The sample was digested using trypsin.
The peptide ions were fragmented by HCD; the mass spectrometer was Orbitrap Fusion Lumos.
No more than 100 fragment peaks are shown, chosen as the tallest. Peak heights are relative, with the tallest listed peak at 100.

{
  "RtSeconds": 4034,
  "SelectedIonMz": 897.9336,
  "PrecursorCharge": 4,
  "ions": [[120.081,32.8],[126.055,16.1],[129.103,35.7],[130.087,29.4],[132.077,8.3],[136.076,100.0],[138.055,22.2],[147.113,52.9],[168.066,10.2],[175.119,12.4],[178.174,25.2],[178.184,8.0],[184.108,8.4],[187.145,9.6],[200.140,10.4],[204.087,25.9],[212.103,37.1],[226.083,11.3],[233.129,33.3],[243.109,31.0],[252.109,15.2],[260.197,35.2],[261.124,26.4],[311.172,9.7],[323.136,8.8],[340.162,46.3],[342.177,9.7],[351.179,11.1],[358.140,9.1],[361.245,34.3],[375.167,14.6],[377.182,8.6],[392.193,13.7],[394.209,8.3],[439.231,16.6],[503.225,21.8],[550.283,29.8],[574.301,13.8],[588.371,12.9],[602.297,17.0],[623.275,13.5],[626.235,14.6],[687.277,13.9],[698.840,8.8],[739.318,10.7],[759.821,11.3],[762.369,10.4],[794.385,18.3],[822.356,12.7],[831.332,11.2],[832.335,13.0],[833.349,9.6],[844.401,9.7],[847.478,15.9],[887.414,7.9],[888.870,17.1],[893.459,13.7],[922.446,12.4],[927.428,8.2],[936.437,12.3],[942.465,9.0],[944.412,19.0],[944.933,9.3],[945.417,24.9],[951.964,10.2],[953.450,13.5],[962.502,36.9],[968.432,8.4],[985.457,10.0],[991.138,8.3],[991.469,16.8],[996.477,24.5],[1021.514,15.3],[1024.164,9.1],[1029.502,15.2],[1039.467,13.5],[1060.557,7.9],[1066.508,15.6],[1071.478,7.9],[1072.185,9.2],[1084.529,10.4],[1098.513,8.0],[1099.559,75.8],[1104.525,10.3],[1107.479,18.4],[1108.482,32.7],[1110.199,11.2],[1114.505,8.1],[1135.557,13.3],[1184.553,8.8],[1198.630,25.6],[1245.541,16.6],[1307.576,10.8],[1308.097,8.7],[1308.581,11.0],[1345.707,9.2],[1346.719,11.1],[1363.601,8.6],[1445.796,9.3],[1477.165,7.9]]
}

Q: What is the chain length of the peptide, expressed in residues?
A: 29 residues long.

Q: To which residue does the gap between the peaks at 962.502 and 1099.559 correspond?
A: The residue mass of histidine (H) is 137.059, which matches the gap of 137.057.

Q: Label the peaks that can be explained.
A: 147.113 y1+ +K, 260.197 y2+ +I, 361.245 y3+ +T, 588.371 y5+ +NI, 847.478 y7+ +C[+57.0215]V, 962.502 y8+ +D, 1099.559 y9+ +H, 550.283 y9++, 1198.630 y10+ +V, 1345.707 y11+ +F, 951.964 y16++, 996.477 y24+++, 1029.502 y25+++ +V, 1072.185 y26+++ +Q, 1110.199 y27+++ +N, 261.124 b2+ +YP, 375.167 b3+ +N, 503.225 b4+ +Q, 602.297 b5+ +V, 1084.529 b8+ +YYR, 762.369 b12++, 887.414 b14++ +YS, 129.103 y1-H2O+, 130.087 y1-NH3+, 358.140 b3-NH3+, 1066.508 b8-H2O+, 233.129 a2+, 574.301 a5+, 184.108 int. PN-CO, 212.103 int. PN, 243.109 int. NQ, 340.162 int. PNQ, 342.177 int. NQV, 439.231 int. PNQV, 120.081 imm F, 136.076 imm Y, 1346.719 y11+ iso1

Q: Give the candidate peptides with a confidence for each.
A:
- YPNQVYYRPVDQYSNQNNFVHDC[+57.0215]VNITIK: 0.99